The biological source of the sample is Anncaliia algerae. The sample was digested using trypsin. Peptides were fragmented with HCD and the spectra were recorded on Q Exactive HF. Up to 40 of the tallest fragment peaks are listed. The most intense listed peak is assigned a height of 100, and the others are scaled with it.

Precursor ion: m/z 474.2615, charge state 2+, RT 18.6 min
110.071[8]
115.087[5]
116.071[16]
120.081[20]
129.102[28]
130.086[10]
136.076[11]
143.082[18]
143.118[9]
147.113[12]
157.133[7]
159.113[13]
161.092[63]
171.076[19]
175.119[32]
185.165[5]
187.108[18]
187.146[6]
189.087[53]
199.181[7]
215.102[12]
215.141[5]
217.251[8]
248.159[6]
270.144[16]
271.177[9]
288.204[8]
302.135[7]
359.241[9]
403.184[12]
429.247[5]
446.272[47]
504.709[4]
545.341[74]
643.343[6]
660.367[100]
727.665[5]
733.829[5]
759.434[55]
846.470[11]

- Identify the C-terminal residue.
  Arginine, written R.

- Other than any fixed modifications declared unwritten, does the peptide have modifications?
  No, there is none to report.

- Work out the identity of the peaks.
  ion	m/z
y1	175.119
y2	288.204
y3	359.241
y4	446.272
y5	545.341
y6	660.367
y7	759.434
y8	846.470
b2	189.087
b4	403.184
y2-17	271.177
y4-17	429.247
y6-17	643.343
b2-18	171.076
b3-18	270.144
a2	161.092
internal SV-28	159.113
internal SV	187.108
internal VD	215.102
internal SVD	302.135

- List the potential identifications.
  TSVDVSALR (prob. 99%)

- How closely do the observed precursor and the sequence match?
  A theoretical m/z of 474.2615 puts the error at +0.1 ppm.

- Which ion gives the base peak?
  That peak, m/z 660.367, is y6: the last 6 residues (DVSALR), charge 1+.

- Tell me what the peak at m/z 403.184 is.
  m/z 403.184 is labelled b4, which refers to the first 4 residues (TSVD), charge 1+.

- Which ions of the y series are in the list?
  y1, y2, y3, y4, y5, y6, y7 and y8.